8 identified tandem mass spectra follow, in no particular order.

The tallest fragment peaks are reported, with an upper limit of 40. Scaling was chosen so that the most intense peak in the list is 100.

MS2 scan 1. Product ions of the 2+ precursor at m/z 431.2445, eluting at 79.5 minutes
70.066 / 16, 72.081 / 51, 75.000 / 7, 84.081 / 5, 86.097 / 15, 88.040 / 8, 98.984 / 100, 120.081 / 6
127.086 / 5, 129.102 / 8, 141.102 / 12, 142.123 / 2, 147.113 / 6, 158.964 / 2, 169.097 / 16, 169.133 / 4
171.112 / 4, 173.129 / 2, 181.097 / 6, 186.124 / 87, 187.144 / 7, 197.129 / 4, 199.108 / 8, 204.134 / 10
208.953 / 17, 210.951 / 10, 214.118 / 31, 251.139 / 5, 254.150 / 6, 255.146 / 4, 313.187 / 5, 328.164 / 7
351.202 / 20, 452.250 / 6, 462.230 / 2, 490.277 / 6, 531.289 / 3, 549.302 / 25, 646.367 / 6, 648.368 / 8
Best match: NVVPTFGK (confidence 0.99)
From protein: Ubiquitin-like FUBI-ribosomal protein eS30 fusion protein (FAU, P62861); Organism: Homo sapiens; Precursor neutral mass: 860.474 Da
Fragment matches:
186.124	a2
72.081	immonium V
214.118	b2
549.302	y5
351.202	y3
70.066	immonium P
204.134	y2
648.368	y6
199.108	internal-PT
129.102	y1-H2O
181.097	internal-PT-H2O
452.250	y4
147.113	y1
120.081	immonium F
84.081	immonium K-NH3
313.187	b3
169.133	internal-VP-CO
197.129	internal-VP
171.112	internal-PT-CO
531.289	y5-H2O

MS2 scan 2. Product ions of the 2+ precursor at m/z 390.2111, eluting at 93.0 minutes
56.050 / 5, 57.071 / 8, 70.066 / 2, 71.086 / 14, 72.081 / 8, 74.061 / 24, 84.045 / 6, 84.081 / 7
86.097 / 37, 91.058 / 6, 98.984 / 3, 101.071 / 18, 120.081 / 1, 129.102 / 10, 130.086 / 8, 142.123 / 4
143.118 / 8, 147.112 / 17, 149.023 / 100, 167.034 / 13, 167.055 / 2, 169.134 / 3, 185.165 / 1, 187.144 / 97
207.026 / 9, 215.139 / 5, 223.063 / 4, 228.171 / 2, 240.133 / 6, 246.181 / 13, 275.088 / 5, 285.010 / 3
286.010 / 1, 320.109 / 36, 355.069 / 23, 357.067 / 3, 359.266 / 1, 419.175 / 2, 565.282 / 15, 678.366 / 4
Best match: TLGC(mmts)LVK (confidence 0.85)
Precursor neutral mass: 778.408 Da
Fragment matches:
187.144	a2
86.097	immonium L/I
320.109	internal-LGC(mmts)
74.061	a1
147.112	y1
565.282	y5
246.181	y2
129.102	y1-H2O
207.026	internal-GC(mmts)
72.081	immonium V
130.086	y1-NH3
84.081	immonium K-NH3
215.139	b2
678.366	y6
228.171	y2-H2O
419.175	internal-GC(mmts)LV
359.266	y3

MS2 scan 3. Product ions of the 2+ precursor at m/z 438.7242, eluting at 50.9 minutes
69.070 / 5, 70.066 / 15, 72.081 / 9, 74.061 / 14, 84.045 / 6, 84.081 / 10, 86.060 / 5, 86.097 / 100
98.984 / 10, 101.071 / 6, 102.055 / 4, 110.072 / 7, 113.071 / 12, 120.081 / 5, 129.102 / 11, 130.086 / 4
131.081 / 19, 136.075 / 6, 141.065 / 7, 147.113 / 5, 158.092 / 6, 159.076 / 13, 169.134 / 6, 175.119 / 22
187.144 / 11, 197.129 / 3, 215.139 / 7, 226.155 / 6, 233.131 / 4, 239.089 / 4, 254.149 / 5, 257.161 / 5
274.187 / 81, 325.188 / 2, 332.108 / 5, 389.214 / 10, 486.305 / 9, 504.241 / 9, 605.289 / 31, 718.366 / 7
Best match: GTITDDVR (confidence 0.99)
From protein: Large ribosomal subunit protein eL18 (RPL18, Q07020); Organism: Homo sapiens; Precursor neutral mass: 875.434 Da
Fragment matches:
86.097	immonium L/I
274.187	y2
605.289	y5
175.119	y1
131.081	a2
74.061	immonium T
159.076	b2
187.144	internal-TI-CO
389.214	y3
72.081	immonium V
504.241	y4
141.065	b2-H2O
718.366	y6
215.139	internal-TI
158.092	y1-NH3
332.108	internal-TDD
257.161	y2-NH3
254.149	b3-H2O
197.129	internal-TI-H2O

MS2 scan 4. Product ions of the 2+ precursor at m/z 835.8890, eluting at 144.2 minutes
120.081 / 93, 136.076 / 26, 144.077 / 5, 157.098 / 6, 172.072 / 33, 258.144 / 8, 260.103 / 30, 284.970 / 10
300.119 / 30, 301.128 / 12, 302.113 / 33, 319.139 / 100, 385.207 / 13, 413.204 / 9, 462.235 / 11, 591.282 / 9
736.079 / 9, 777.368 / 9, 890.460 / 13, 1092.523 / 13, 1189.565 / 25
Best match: NGFYPSDISVEWEK (confidence 0.99)
Precursor neutral mass: 1669.763 Da
Fragment matches:
319.139	b3
120.081	immonium F
172.072	b2
302.113	b3-NH3
300.119	internal-PSD
136.076	immonium Y
1189.565	y10
1092.523	y9
890.460	y7
301.128	b3-H2O
462.235	y3
777.368	y6
413.204	internal-PSDI
591.282	y4
258.144	y2-H2O
144.077	a2

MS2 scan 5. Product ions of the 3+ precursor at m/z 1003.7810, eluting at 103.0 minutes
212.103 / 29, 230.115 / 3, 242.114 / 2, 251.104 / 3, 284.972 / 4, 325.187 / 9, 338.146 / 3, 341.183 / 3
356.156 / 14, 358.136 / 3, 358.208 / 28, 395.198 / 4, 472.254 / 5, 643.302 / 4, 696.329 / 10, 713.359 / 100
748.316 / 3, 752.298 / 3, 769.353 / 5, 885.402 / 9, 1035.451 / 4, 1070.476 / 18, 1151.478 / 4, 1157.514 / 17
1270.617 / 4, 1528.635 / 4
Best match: FKNDQDTWDYTNPNLSGQGDPGSNPNK (confidence 0.90)
From protein: Heterogeneous nuclear ribonucleoprotein L (HNRNPL, P14866); Organism: Homo sapiens; Precursor neutral mass: 3008.321 Da
Fragment matches:
713.359	y7
212.103	internal-NP
358.208	y3
1070.476	y11
1157.514	y12
356.156	internal-PGSN
696.329	y7-NH3
885.402	y9
325.187	internal-PNL
472.254	y4
1528.635	b12
1270.617	y13
1035.451	b8
748.316	b6
358.136	internal-NDQ
341.183	y3-NH3
242.114	internal-PGS

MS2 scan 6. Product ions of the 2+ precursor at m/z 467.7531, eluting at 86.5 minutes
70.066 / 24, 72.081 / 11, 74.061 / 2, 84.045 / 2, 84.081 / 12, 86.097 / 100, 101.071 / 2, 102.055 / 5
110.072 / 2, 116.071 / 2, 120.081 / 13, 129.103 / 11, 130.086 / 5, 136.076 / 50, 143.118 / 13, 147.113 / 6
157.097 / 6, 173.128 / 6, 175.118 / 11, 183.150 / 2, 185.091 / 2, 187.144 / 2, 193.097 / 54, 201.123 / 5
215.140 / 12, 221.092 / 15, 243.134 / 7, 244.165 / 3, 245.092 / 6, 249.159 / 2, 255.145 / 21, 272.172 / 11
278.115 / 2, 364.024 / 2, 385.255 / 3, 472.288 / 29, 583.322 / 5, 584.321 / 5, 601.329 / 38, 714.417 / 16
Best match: GYIESLPR (confidence 0.99)
From protein: Nucleosome assembly protein 1-like 1 (NAP1L1, P55209); Organism: Homo sapiens; Precursor neutral mass: 933.492 Da
Fragment matches:
86.097	immonium L/I
193.097	a2
136.076	immonium Y
601.329	y5
472.288	y4
70.066	immonium P
255.145	y2-NH3
714.417	y6
221.092	b2
215.140	internal-IE-CO
175.118	y1
272.172	y2
243.134	internal-IE
173.128	internal-SL-CO
102.055	immonium E
201.123	internal-SL
583.322	y5-H2O
385.255	y3
84.045	immonium E-H2O

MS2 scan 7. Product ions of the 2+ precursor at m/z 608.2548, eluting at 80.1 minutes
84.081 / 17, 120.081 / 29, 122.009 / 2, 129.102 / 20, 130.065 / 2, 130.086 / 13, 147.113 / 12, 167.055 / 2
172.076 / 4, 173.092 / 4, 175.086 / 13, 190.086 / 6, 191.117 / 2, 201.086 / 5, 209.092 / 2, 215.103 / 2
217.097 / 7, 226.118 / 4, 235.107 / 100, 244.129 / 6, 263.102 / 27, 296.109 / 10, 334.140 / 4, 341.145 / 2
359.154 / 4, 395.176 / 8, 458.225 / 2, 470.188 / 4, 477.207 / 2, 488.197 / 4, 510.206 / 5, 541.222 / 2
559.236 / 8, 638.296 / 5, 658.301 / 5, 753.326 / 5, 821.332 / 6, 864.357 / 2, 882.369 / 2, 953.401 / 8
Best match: DFAEDKDVC(mmts)K (confidence 0.99)
From protein: Albumin (ALB, P02769); Organism: Bos taurus; Precursor neutral mass: 1214.495 Da
Fragment matches:
235.107	a2
120.081	immonium F
263.102	b2
129.102	y1-H2O
84.081	immonium K-NH3
130.086	y1-NH3
147.113	y1
296.109	y2
395.176	y3
953.401	y8
244.129	internal-DK
821.332	b7
638.296	y5
201.086	internal-AE
510.206	y4
753.326	y6
173.092	internal-AE-CO
488.197	internal-EDKD
334.140	b3
359.154	internal-DKD
864.357	y7-H2O
882.369	y7
215.103	internal-DV
458.225	internal-DKDV
477.207	y8²⁺

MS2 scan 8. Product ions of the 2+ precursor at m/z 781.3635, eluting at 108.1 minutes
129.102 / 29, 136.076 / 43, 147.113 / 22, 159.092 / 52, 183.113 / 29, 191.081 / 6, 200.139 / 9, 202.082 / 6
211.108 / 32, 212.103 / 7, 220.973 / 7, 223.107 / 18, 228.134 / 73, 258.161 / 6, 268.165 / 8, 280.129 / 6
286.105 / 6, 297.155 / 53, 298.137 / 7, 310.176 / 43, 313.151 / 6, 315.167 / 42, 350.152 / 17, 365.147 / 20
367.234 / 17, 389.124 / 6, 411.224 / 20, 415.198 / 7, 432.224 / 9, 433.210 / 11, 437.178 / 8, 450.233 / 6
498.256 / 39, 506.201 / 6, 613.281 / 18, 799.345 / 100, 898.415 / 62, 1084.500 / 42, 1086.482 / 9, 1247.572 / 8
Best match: LNSYWVGEDSTYK (confidence 0.99)
From protein: Large ribosomal subunit protein eL15 (RPL15, P61313); Organism: Homo sapiens; Precursor neutral mass: 1560.712 Da
Fragment matches:
799.345	y7
228.134	b2
898.415	y8
297.155	b3-H2O
159.092	immonium W
310.176	y2
136.076	immonium Y
1084.500	y9
315.167	b3
498.256	y4
211.108	b2-NH3
129.102	y1-H2O
147.113	y1
365.147	internal-NSY
411.224	y3
613.281	y5
350.152	internal-YW
200.139	a2
298.137	b3-NH3
202.082	internal-NS

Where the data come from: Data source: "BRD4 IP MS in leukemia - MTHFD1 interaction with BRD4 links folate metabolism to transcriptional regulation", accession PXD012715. Sample species: Homo sapiens. The sample: material: nuclear extract of leukemia cells; treatment: anti-BRD4 pull-down; extract: BRD4 immunopurification, on-bead digest. Proteolysis: trypsin. The instrument in this experiment was Q Exactive; ions were fragmented by HCD.